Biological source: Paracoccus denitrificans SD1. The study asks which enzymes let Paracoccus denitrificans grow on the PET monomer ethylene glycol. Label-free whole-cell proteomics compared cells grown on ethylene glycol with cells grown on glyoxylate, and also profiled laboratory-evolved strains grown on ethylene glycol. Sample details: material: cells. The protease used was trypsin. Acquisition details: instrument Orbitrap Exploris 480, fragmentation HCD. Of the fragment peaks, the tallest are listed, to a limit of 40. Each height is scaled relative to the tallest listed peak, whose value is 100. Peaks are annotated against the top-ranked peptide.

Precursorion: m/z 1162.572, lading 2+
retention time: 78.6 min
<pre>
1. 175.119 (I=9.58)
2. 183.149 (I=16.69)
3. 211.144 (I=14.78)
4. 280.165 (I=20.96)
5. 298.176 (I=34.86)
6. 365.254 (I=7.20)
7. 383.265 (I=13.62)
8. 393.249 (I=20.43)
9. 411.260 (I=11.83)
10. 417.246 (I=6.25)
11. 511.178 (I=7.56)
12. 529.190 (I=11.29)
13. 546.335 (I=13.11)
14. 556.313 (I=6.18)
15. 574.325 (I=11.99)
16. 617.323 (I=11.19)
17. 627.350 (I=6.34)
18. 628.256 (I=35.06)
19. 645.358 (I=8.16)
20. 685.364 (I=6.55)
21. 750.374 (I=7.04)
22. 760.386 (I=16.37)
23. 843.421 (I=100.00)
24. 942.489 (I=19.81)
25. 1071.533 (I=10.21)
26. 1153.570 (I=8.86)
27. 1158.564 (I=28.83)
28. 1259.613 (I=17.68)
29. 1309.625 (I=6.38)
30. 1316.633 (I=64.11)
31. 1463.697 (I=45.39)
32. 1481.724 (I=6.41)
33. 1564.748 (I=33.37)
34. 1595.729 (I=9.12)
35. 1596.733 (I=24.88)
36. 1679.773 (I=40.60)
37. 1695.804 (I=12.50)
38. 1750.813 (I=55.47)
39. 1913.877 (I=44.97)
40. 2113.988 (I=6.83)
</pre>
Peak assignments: 175.119 -> y1, 183.149 -> a2, 211.144 -> b2, 280.165 -> b3-18, 298.176 -> b3, 383.265 -> a4, 393.249 -> b4-18, 411.260 -> b4, 417.246 -> y3, 556.313 -> b5-18, 574.325 -> b5, 617.323 -> y5, 627.350 -> b6-18, 645.358 -> b6, 760.386 -> b7, 843.421 -> y7, 942.489 -> y8, 1071.533 -> y9, 1153.570 -> p-18^2+, 1158.564 -> y10, 1259.613 -> y11, 1316.633 -> y12, 1463.697 -> y13, 1481.724 -> b14, 1564.748 -> y14, 1679.773 -> y15, 1750.813 -> y16, 1913.877 -> y17, 2113.988 -> y19
Ranking:
1) PLSIYADTFGTSEVPEAEIER | 99%
Modified residues: none; Molecular formula: C103H158N24O37; Calculated monoisotopic mass: 2323.1220 Da; Intensity explained: 83%; Bond coverage: 16 of 20; Protein: S-adenosylmethionine synthase (metK, A1B374); Neutral mass: 2323.129 Da; Order not shown by the fragments: P1-L2, P15-E16, A17-E18, I19-E20